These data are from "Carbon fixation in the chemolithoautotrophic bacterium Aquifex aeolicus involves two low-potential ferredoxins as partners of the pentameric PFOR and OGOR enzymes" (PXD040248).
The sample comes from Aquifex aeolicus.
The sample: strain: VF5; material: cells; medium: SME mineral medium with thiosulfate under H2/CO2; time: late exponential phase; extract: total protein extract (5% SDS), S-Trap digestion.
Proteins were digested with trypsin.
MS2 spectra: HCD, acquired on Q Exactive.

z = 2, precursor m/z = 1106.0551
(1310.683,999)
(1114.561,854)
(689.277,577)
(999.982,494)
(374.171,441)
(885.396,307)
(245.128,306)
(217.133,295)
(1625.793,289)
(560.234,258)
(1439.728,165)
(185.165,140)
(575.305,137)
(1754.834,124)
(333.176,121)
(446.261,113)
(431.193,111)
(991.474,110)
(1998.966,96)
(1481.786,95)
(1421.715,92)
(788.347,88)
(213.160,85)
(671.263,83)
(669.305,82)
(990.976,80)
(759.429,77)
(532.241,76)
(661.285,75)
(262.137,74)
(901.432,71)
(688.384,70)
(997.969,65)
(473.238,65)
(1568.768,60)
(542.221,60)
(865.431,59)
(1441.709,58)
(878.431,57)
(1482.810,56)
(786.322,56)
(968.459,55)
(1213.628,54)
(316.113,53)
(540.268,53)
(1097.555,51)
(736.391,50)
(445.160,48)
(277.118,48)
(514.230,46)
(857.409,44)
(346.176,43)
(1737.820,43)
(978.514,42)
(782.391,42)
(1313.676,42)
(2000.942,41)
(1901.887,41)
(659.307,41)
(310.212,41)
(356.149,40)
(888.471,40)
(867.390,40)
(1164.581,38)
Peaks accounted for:
ion	m/z
a2	185.165
b2	213.160
int PF-CO	217.133
int PF	245.128
y2	262.137
int FE	277.118
b3	310.212
int EGE	316.113
y3	333.176
int PFE	374.171
int PFEG	431.193
int EGEE	445.160
y4	446.261
int PEEAI	540.268
int PFEGE	560.234
y5	575.305
int PEEAIE	669.305
y6	688.384
int PFEGEE	689.277
y7	759.429
y8	888.471
b8	901.432
y18-H2O++	990.976
y18-NH3++	991.474
y18++	999.982
b10	1097.555
y10	1114.561
y11	1213.628
y12	1310.683
y13-H2O	1421.715
y13	1439.728
y14	1568.768
y15	1625.793
y16-NH3	1737.820
y16	1754.834
y17	1901.887
y18	1998.966
Candidate sequences: {"VIPFEGEEPVPEEAIELADK": 0.99}
Modifications: none
Calculated monoisotopic mass: 2210.0994 Da
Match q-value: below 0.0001
Order taken from the database: V1-I2, P11-E12, D19-K20